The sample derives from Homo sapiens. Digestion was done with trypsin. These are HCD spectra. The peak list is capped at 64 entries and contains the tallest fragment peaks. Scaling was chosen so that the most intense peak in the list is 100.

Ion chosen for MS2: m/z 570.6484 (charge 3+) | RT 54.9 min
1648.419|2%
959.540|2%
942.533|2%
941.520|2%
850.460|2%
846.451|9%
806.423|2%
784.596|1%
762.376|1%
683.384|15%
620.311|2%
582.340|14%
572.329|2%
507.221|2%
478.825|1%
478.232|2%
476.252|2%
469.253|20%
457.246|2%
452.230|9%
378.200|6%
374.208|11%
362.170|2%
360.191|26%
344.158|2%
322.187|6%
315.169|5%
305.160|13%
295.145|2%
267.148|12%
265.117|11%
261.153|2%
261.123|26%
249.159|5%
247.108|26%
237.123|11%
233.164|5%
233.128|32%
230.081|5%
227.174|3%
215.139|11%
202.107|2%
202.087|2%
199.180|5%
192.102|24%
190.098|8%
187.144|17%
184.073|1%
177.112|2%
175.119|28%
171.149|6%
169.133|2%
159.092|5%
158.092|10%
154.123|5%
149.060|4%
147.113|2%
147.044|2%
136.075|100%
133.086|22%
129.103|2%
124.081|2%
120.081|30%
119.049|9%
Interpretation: YTLLPYLYTLFFR
Estimated confidence: confident
Alternatives: none
Modifications: none; Formula: C88H124N16O19; Calculated monoisotopic mass: 1708.9229 Da; Precursor error: +0.3 ppm; Cleavages seen: 9 of 12; Neutral mass: 1708.923 Da; Stretches of unproven order: Y1-T2, L4-Y6
Interpreted peaks: 120.081 -> imm. F | 136.075 -> imm. Y | 158.092 -> y1-NH3 | 175.119 -> y1 | 187.144 -> int TL-CO | 199.180 -> int LL-CO | 215.139 -> int TL | 227.174 -> int LL | 233.128 -> int PY-CO | 237.123 -> a2 | 247.108 -> b2-H2O | 261.123 -> int PY | 265.117 -> b2 | 267.148 -> int FF-CO | 295.145 -> int FF | 305.160 -> y2-NH3 | 322.187 -> y2 | 360.191 -> b3-H2O | 374.208 -> int LPY | 378.200 -> b3 | 452.230 -> y3-NH3 | 469.253 -> y3 | 582.340 -> y4 | 683.384 -> y5 | 846.451 -> y6 | 941.520 -> y7-H2O | 959.540 -> y7